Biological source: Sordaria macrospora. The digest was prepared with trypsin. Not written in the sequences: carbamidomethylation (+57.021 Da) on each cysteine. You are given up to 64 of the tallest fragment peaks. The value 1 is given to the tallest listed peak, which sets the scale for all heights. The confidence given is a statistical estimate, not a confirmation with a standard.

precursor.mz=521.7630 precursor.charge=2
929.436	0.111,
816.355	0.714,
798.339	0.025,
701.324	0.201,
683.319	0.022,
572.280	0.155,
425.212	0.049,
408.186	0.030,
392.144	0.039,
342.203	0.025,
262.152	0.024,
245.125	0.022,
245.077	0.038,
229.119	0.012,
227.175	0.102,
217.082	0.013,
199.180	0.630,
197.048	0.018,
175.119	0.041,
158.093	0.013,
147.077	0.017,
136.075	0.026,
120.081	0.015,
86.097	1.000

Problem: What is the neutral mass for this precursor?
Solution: Result 1041.511 Da; calc: (m/z − 1.00728) × 2.

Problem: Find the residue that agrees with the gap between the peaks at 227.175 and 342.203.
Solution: The residue matching the gap of 115.028 is aspartate (D), residue mass 115.027.

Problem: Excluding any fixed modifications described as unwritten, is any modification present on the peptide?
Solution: Modifications to report: none.

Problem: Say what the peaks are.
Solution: 175.119: y1 | 262.152: y2 | 425.212: y3 | 572.280: y4 | 701.324: y5 | 816.355: y6 | 929.436: y7 | 227.175: b2 | 342.203: b3 | 158.093: y1-17 | 245.125: y2-17 | 408.186: y3-17 | 683.319: y5-18 | 798.339: y6-18 | 199.180: a2 | 217.082: internal DE-28 | 229.119: internal ID | 245.077: internal DE | 392.144: internal DEF | 86.097: immonium L/I | 120.081: immonium F | 136.075: immonium Y

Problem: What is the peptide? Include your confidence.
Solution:
  IIDEFYSR, 99%